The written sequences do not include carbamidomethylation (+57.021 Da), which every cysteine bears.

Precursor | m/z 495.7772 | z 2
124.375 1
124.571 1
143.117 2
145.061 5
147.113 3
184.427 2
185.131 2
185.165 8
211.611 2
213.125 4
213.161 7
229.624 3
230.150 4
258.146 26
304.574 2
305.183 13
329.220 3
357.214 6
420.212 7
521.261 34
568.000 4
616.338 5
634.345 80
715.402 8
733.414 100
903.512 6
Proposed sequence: SGIVLTDSAK (very strong)
Mods: none
Elemental formula: C42H75N11O16
Precursor mass error: +0.5 ppm
Cleavages seen: 8 of 9
Measured neutral mass: 989.540 Da
Residues whose order the peaks leave open: S8-A9
Identified fragments: b(2) 145.061; y(1) 147.113; internal IV-28 185.165; internal IV 213.161; a(3) 230.150; b(3) 258.146; y(3) 305.183; a(4) 329.220; b(4) 357.214; y(4) 420.212; y(5) 521.261; y(6)-18 616.338; y(6) 634.345; y(7)-18 715.402; y(7) 733.414; y(9) 903.512

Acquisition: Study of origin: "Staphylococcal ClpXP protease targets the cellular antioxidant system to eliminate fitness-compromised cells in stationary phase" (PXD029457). The sample analysed here came from Staphylococcus aureus. Cleaved with trypsin. Recorded on Orbitrap Fusion Lumos.